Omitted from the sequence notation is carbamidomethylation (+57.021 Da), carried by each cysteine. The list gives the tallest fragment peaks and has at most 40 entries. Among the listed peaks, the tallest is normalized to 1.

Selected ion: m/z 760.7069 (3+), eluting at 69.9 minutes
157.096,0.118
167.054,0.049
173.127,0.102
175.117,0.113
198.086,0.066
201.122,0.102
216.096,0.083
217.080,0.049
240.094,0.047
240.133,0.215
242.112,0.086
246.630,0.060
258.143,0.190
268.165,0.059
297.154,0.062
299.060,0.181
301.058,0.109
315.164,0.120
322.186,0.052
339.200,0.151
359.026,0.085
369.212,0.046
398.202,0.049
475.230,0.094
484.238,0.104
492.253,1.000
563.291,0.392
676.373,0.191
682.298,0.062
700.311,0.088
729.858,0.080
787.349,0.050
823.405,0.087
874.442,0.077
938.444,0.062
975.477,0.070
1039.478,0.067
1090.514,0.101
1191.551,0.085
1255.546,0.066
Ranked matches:
- GVTVNTVSPGLTDTDM[Oxidation]LAPGYR, probable
Elemental formula: C97H158N26O35S
Theoretical neutral mass: 2279.1104 Da
Matched intensity: 81%
From protein: Putative oxidoreductase (NITMOv2_0018, A0A0K2G7A5)
Residues: 176-197
Precursor neutral mass: 2279.099 Da
Assignments: 492.253 -> y4; 563.291 -> y5; 240.133 -> b3-H2O; 676.373 -> y6; 258.143 -> b3; 339.200 -> b4-H2O; 315.164 -> internal TVN; 157.096 -> b2; 175.117 -> y1; 484.238 -> internal PGLTD; 201.122 -> internal VT; 173.127 -> internal VT-CO; 1090.514 -> y10-CH4SO; 475.230 -> y4-NH3; 823.405 -> y7; 242.112 -> internal SPG; 1191.551 -> y11-CH4SO; 216.096 -> internal NT; 975.477 -> y9-CH4SO; 1039.478 -> y9; 1255.546 -> y11; 198.086 -> internal NT-H2O; 938.444 -> y8; 297.154 -> internal TVN-H2O; 246.630 -> y4^2; 268.165 -> internal PGL; 217.080 -> internal TD; 369.212 -> internal PGLT

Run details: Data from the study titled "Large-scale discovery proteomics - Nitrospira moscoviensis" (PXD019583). The analysed material came from Nitrospira moscoviensis. Sample details: run type: fraction series; strain: M-1; genome: NZ_CP011801.1; material: cells; medium: NOB mineral salts medium with nitrite; setting: membrane bioreactor, steady state; extract: soluble protein fraction, high pH reversed-phase fractionated; fraction: high pH fraction 5. Proteins were proteolysed with trypsin. Data acquired on Q Exactive.